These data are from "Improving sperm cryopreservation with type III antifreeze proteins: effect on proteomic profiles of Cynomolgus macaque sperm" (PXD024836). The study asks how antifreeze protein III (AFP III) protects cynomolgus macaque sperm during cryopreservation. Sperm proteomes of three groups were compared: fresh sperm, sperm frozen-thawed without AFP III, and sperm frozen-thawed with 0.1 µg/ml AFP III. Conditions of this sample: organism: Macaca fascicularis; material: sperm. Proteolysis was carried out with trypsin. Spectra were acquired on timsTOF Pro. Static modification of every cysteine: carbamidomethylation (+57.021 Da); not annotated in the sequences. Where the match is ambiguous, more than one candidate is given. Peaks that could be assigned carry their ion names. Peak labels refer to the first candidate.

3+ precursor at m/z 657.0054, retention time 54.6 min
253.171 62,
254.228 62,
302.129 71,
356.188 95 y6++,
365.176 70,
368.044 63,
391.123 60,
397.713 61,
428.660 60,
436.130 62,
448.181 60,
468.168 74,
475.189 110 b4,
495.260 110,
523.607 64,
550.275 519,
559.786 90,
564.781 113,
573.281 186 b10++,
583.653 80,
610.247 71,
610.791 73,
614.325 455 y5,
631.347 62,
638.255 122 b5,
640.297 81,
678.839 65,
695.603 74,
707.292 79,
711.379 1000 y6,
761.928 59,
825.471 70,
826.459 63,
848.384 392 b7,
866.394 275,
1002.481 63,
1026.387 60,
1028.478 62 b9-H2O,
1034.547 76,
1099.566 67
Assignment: [-18.0106]-EPEHYPLPTVLPPLCPK, speculative, 25%
Observed mass: 1967.994 Da